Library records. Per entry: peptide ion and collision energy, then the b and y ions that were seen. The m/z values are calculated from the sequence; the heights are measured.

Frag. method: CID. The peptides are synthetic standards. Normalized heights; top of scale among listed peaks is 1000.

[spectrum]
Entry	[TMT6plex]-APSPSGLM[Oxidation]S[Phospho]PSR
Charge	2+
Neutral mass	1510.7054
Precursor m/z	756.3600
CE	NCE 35
1) [262.151,20] y2
2) [301.207,880] b1
3) [359.204,1000] y3
4) [398.260,50] b2
5) [465.691,100] y8++
6) [485.292,330] b3
7) [514.218,50] y9++
8) [526.202,120] y4
9) [557.734,180] y10++
10) [582.345,140] b4
11) [606.260,100] y11++
12) [669.377,160] b5
13) [673.237,110] y5
14) [726.398,520] b6
15) [786.322,70] y6
16) [839.482,190] b7
17) [843.343,140] y7
18) [930.375,120] y8
19) [986.518,130] b8
20) [1027.428,220] y9
21) [1114.460,330] y10
22) [1153.516,90] b9
23) [1211.513,860] y11
24) [1250.569,20] b10
25) [1337.601,90] b11

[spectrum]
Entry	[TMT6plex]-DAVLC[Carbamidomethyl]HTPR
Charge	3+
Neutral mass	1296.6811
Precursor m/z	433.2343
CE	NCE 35
1) [175.119,80] y1
2) [255.643,250] y4++
3) [272.172,270] y2
4) [335.658,310] y5++
5) [345.197,160] b1
6) [373.219,480] y3
7) [392.200,230] y6++
8) [416.234,210] b2
9) [441.734,50] y7++
10) [463.242,200] b6++
11) [477.253,220] y8++
12) [510.278,930] y4
13) [513.766,380] b7++
14) [515.303,1000] b3
15) [562.292,80] b8++
16) [628.387,800] b4
17) [670.309,360] y5
18) [783.393,70] y6
19) [788.417,330] b5

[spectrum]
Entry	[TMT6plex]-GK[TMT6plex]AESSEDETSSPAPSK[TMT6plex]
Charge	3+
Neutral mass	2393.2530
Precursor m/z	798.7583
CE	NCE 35
1) [280.684,60] y3++
2) [364.729,40] y5++
3) [376.276,80] y1
4) [422.768,60] b4++
5) [463.308,70] y2
6) [466.284,30] b5++
7) [560.361,700] y3
8) [631.835,740] b8++
9) [696.356,240] b9++
10) [715.487,20] b3
11) [728.450,1000] y5
12) [746.880,270] b10++
13) [775.873,10] y13++
14) [790.396,40] b11++
15) [815.482,280] y6
16) [833.912,470] b12++
17) [844.529,20] b4
18) [882.439,40] b13++
19) [902.514,160] y7
20) [917.957,550] b14++
21) [1003.562,80] y8
22) [1010.000,20] b16++
23) [1018.593,10] b6
24) [1132.605,120] y9
25) [1147.636,10] b7
26) [1247.632,20] y10
27) [1262.663,20] b8
28) [1391.705,20] b9
29) [1492.753,20] b10
30) [1550.738,10] y13
31) [1579.785,20] b11
32) [1666.817,40] b12

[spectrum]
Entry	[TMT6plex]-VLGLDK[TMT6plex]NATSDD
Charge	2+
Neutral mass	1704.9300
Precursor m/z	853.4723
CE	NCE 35
1) [329.239,90] b1
2) [442.323,70] b2
3) [490.248,20] y7++
4) [499.344,50] b3
5) [542.860,70] b6++
6) [599.882,70] b7++
7) [612.428,40] b4
8) [622.231,30] y6
9) [635.400,120] b8++
10) [685.924,160] b9++
11) [727.455,390] b5
12) [729.440,120] b10++
13) [786.953,1000] b11++
14) [979.489,300] y7
15) [1084.713,20] b6
16) [1094.516,60] y8
17) [1198.756,10] b7
18) [1207.600,20] y9
19) [1264.622,100] y10
20) [1377.706,110] y11

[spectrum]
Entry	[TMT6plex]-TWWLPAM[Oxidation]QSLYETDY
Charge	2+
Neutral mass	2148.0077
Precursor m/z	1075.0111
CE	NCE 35
1) [398.156,60] y3
2) [517.297,30] b2
3) [527.198,30] y4
4) [690.262,70] y5
5) [703.377,160] b3
6) [803.346,20] y6
7) [816.461,1000] b4
8) [890.378,20] y7
9) [913.513,10] b5
10) [984.550,110] b6
11) [1018.436,20] y8
12) [1131.586,40] b7
13) [1165.472,30] y9
14) [1259.644,50] b8
15) [1333.562,590] y11
16) [1346.677,30] b9
17) [1446.646,80] y12
18) [1459.760,160] b10
19) [1622.824,70] b11
20) [1632.725,20] y13
21) [1751.866,40] b12

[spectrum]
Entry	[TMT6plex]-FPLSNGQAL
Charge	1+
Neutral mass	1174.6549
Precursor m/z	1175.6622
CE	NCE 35
1) [377.239,180] b1
2) [474.291,50] b2
3) [587.375,250] b3
4) [589.294,40] y6
5) [674.407,210] b4
6) [788.450,330] b5
7) [799.431,990] y8
8) [845.472,200] b6
9) [973.530,1000] b7
10) [1044.568,940] b8

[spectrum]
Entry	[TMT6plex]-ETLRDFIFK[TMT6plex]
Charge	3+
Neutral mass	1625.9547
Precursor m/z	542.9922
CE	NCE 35
1) [262.176,20] y2++
2) [359.213,90] b1
3) [365.226,230] b4++
4) [376.276,270] y1
5) [422.740,1000] b5++
6) [460.260,70] b2
7) [496.274,140] b6++
8) [523.344,740] y2
9) [527.816,120] y6++
10) [552.816,130] b7++
11) [573.345,110] b3
12) [584.358,30] y7++
13) [626.350,200] b8++
14) [636.428,230] y3
15) [783.497,300] y4
16) [844.473,30] b5
17) [898.524,90] y5
18) [1104.625,20] b7
19) [1251.693,10] b8

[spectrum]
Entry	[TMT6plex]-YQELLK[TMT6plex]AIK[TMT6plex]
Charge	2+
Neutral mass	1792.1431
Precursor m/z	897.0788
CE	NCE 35
1) [376.276,1000] y1
2) [393.234,330] b1
3) [459.331,140] y4++
4) [489.360,460] y2
5) [515.873,50] y5++
6) [521.292,330] b2
7) [560.397,720] y3
8) [572.415,300] y6++
9) [617.384,670] b6++
10) [636.936,100] y7++
11) [650.335,880] b3
12) [652.903,640] b7++
13) [700.966,520] y8++
14) [709.445,820] b8++
15) [763.419,860] b4
16) [876.503,910] b5
17) [917.655,850] y4
18) [1030.739,560] y5
19) [1143.823,550] y6
20) [1233.761,700] b6
21) [1272.865,300] y7
22) [1304.798,730] b7
23) [1400.924,360] y8
24) [1417.882,820] b8

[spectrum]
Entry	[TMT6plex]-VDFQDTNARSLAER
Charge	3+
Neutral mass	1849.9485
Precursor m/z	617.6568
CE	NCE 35
1) [175.119,20] y1
2) [304.162,10] y2
3) [329.239,30] b1
4) [375.199,20] y3
5) [401.730,20] y7++
6) [444.266,190] b2
7) [458.752,20] y8++
8) [488.283,20] y4
9) [509.275,1000] y9++
10) [566.789,20] y10++
11) [575.315,70] y5
12) [591.334,50] b3
13) [638.828,40] b9++
14) [682.344,20] b10++
15) [704.352,340] y12++
16) [719.393,40] b4
17) [738.886,30] b11++
18) [761.866,80] y13++
19) [774.404,110] b12++
20) [834.419,430] b5
21) [838.926,600] b13++

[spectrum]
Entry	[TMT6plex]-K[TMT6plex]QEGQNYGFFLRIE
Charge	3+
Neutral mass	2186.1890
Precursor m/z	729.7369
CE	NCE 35
1) [261.145,36] y2
2) [294.218,107] b1++
3) [358.247,107] b2++
4) [417.246,71] y3
5) [422.768,393] b3++
6) [451.279,161] b4++
7) [515.308,375] b5++
8) [530.330,71] y4
9) [572.330,1000] b6++
10) [587.428,143] b1
11) [653.861,464] b7++
12) [677.398,214] y5
13) [682.372,696] b8++
14) [715.487,125] b2
15) [755.906,714] b9++
16) [800.891,36] y13++
17) [824.466,196] y6
18) [829.441,643] b10++
19) [844.529,54] b3
20) [881.488,607] y7
21) [885.983,321] b11++
22) [901.551,54] b4
23) [964.033,54] b12++
24) [1020.575,71] b13++
25) [1029.609,89] b5
26) [1044.551,286] y8
27) [1143.652,36] b6
28) [1158.594,179] y9
29) [1286.653,18] y10
30) [1343.674,179] y11
31) [1472.717,54] y12
32) [1600.775,36] y13

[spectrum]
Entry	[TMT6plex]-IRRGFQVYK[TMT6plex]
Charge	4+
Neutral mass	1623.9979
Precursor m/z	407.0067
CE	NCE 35
1) [188.642,10] y1++
2) [219.157,30] b3+++
3) [238.164,40] b4+++
4) [250.181,10] b2++
5) [270.173,50] y2++
6) [287.187,50] b5+++
7) [319.707,20] y3++
8) [328.232,60] b3++
9) [329.873,880] b6+++
10) [343.254,30] b1
11) [356.743,70] b4++
12) [362.896,400] b7+++
13) [376.276,1000] y1
14) [417.250,140] b8+++
15) [430.277,290] b5++
16) [457.271,40] y5++
17) [485.782,580] y6++
18) [494.306,400] b6++
19) [499.355,70] b2
20) [539.339,650] y2
21) [543.840,170] b7++
22) [625.372,50] b8++
23) [638.407,90] y3